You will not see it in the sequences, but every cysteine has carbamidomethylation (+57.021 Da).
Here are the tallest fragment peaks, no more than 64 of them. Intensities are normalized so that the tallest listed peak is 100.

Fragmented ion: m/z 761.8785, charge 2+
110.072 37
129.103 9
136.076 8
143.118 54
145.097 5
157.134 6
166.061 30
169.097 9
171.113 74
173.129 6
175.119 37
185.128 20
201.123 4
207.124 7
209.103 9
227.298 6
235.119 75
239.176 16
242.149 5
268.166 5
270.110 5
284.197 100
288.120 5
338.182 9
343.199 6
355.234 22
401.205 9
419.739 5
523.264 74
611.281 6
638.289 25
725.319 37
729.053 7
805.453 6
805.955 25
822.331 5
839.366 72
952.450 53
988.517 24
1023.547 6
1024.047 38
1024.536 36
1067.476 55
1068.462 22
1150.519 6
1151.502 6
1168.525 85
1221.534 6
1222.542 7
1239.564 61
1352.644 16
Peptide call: GILATDLNSDGQYR
Confidence: confident
Modifications: none | Calculated monoisotopic mass: 1521.7423 Da | Mass error: +0.1 ppm | Matched intensity: 68% | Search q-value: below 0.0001 | Protein match: Beta-ketoacyl-[acyl-carrier-protein] synthase III (fabH, A1B364) | Location: 180-193 | Measured neutral mass: 1521.742 Da
Peak annotations: y1 = 175.119; y2 = 338.182; y4 = 523.264; y5 = 638.289; y6 = 725.319; y7 = 839.366; y8 = 952.450; y9 = 1067.476; y10 = 1168.525; y11 = 1239.564; y12 = 1352.644; b2 = 171.113; b3 = 284.197; b4 = 355.234; y7-NH3 = 822.331; y10-H2O = 1150.519; y10-NH3 = 1151.502; y11-NH3 = 1222.542; y11-H2O^2+ = 611.281; a2 = 143.118; internal LA-CO = 157.134; internal LA = 185.128; internal ATD-H2O = 270.110; internal ATD = 288.120; internal LATD = 401.205; imm(Y) = 136.076

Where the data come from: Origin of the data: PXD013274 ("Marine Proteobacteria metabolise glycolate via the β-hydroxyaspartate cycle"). The sample material stems from Paracoccus denitrificans PD1222. Recorded for this sample: strain: PD1222; material: cells; time: mid-exponential phase; extract: SDS lysate, tryptic peptides (SP3). Enzyme used for proteolysis: trypsin. Acquired on Q Exactive.